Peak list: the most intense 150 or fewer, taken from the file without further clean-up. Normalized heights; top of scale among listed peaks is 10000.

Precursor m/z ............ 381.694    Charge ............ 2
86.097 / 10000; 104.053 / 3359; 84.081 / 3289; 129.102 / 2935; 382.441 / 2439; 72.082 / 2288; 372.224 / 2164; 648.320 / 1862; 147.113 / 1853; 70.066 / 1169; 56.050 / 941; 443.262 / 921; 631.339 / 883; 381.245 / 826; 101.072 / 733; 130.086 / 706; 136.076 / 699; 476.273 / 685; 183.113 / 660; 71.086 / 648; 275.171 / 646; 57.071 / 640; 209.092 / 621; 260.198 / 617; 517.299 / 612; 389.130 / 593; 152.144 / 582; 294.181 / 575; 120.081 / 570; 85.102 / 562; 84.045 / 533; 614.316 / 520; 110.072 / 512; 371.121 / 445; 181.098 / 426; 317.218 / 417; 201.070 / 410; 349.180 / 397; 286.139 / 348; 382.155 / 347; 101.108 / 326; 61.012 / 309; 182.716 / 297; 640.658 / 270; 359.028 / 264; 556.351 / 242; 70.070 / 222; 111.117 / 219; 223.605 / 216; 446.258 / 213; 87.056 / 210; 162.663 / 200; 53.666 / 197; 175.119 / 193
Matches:
  MNAEGIK - 0.95
PTMs: none; Chemical formula: C31H55N9O11S; Calculated monoisotopic mass: 761.3742 Da; Intensity explained: 50%; Cleavages seen: 6 of 6; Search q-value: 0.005; Protein: Small ribosomal subunit protein uS3 (rpsC, A5FMZ4); Organism: Flavobacterium johnsoniae; Residues whose order the peaks leave open: none
Peak assignments: 84.045 E-H2O immonium, 84.081 K-NH3 immonium, 86.097 L/I immonium, 87.056 N immonium, 101.108 K immonium, 104.053 M immonium, 129.102 y1-H2O, 130.086 y1-NH3, 147.113 y1, 260.198 y2, 317.218 y3, 446.258 y4, 517.299 y5, 614.316 y6-NH3, 631.339 y6

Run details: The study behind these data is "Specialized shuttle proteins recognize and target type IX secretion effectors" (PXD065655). organism=Flavobacterium johnsoniae. Conditions of this sample: strain: CJ1827 (streptomycin-resistant derivative of ATCC 17061); material: cell lysate; medium: Casitone Yeast Extract (CYE); extract: anti-GFP co-immunoprecipitation after DSSO cross-linking. Enzyme used for proteolysis: trypsin. Spectra from Q Exactive Plus. The software merged each recognised isotope cluster into one peak at charge 1.